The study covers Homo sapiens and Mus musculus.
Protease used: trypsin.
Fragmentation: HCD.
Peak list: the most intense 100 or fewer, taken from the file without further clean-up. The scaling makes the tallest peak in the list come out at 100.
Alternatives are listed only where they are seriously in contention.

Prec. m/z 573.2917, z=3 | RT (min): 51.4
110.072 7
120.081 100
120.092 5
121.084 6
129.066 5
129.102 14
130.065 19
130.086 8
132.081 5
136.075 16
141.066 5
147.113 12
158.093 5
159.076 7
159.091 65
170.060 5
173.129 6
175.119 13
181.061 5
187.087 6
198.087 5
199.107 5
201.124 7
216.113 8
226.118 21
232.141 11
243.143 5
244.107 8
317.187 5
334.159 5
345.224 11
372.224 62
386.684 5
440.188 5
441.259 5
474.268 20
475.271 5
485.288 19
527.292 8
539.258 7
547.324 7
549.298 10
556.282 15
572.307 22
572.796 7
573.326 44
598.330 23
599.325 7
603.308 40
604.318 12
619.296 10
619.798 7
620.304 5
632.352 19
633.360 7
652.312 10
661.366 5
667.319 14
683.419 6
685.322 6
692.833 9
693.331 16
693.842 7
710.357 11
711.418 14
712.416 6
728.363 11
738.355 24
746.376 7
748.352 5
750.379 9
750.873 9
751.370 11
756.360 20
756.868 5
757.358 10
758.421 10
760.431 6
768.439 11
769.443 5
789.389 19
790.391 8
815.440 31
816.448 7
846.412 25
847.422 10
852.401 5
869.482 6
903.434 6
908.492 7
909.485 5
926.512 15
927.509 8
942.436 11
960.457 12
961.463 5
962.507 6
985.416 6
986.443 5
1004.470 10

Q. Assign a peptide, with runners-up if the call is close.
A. EDGRVQAFGWSLPQK
Probability: 0.99
Lower-ranked matches: -

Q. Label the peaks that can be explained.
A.
147.113  y1
372.224  y3
758.421  y6
815.440  y7
962.507  y8
685.322  b6
756.360  b7
903.434  b8
960.457  b9
129.102  y1-H2O
130.086  y1-NH3
440.188  b4-H2O
539.258  b5-H2O
667.319  b6-H2O
334.159  b6-H2O++
738.355  b7-H2O
942.436  b9-H2O
728.363  a7
441.259  int(GRVQ)
120.081  immonium F
159.091  immonium W
121.084  immonium F iso1
757.358  b7 iso1
816.448  y7 iso1
961.463  b9 iso1
Probably mixed in: QRLEALGTGWEELGR, charge 3, m/z 572.30; its peaks: y1 175.119, y2 232.141, y3 345.224, y4 474.268, b4 527.292, b5 598.330, y5 603.308, b6 711.418, b7 768.439, y6 789.389, y7 846.412, b8 869.482